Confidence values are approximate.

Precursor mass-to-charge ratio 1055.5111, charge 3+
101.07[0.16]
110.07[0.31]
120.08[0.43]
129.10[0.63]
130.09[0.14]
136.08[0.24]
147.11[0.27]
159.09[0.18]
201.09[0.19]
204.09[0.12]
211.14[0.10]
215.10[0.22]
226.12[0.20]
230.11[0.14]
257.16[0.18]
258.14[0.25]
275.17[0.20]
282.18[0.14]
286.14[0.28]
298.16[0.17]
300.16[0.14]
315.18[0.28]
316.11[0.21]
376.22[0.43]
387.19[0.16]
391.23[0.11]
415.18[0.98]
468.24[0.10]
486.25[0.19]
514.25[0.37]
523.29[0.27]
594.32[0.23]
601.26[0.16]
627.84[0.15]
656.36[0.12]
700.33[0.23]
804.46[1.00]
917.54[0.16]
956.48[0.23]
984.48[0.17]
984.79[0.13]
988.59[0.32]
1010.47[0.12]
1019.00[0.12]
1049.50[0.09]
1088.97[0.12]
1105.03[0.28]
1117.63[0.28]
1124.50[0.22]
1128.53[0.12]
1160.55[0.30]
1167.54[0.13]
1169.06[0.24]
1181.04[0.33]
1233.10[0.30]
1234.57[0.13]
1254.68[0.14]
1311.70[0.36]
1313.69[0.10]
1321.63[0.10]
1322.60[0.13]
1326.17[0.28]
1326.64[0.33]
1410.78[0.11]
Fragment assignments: {"147.11": "y1+ +K", "275.17": "y2+ +Q", "376.22": "y3+ +T", "523.29": "y4+ +F", "594.32": "y5+ +A", "804.46": "y7+ +PL", "917.54": "y8+ +L", "988.59": "y9+ +A", "1117.63": "y10+ +E", "1254.68": "y11+ +H", "627.84": "y11++", "1311.70": "y12+ +G", "656.36": "y12++", "1410.78": "y13+ +V", "1019.00": "y18++", "1105.03": "y20++ +GD", "1169.06": "y21++ +Q", "1233.10": "y22++ +K", "215.10": "b2+ +VD", "286.14": "b3+ +A", "415.18": "b4+ +E", "514.25": "b5+ +V", "700.33": "b6+ +W", "956.48": "b8+ +KQ", "1128.53": "b10+ +GD", "1088.97": "b19++", "1124.50": "b20++ +A", "1181.04": "b21++ +L", "1321.63": "b24++ +PLA", "129.10": "y1-H2O+", "130.09": "y1-NH3+", "257.16": "y2-H2O+", "1010.47": "y18-NH3++", "1160.55": "y21-NH3++", "258.14": "a3+", "387.19": "a4+", "486.25": "a5+", "1049.50": "p-H2O+++", "201.09": "int. AE", "211.14": "int. LP", "230.11": "int. TQ", "282.18": "int. ALP", "300.16": "int. AEV", "315.18": "int. WK", "316.11": "int. DAE", "101.07": "immonium Q", "110.07": "immonium H", "120.08": "immonium F", "159.09": "immonium W"}
Candidate peptides: {"VDAEVWKQGDTFSC[Carbamidomethyl]MVGHEALPLAFTQK": "almost certain"}
Mods: carbamidomethylation on C14
Error: +0.2 ppm
Explained intensity: 83%
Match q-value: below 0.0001
Measured neutral mass: 3163.511 Da

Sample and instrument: Protease for the digest: trypsin. Instrument | Orbitrap Exploris 480.